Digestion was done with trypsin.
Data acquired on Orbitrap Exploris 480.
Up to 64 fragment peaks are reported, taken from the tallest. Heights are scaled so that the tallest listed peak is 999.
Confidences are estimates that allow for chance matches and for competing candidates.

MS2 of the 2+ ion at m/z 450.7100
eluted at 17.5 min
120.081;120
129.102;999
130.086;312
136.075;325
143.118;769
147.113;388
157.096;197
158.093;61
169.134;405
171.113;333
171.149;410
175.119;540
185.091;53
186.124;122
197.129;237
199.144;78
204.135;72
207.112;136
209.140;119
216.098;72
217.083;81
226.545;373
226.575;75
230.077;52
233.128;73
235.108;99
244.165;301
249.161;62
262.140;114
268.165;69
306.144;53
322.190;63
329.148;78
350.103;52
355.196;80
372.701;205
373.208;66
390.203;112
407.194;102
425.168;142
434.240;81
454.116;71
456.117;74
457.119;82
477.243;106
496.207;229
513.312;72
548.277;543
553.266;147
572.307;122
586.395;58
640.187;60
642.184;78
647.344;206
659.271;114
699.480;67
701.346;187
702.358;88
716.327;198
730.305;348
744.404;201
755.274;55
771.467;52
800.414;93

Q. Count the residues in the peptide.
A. Residues: 8.

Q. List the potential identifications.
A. AVAYAM[Dioxidation]DK (confidence 0.90)

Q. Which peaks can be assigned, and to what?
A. y1-H2O 129.102 | y1-NH3 130.086 | imm. Y 136.075 | a2 143.118 | y1 147.113 | b2 171.113 | y2 262.140 | int AYA 306.144 | int AM[Dioxidation]D 350.103 | y3 425.168 | y4 496.207 | y5 659.271 | y6 730.305

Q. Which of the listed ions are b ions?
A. b2.

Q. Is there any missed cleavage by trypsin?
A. Missed sites: 0.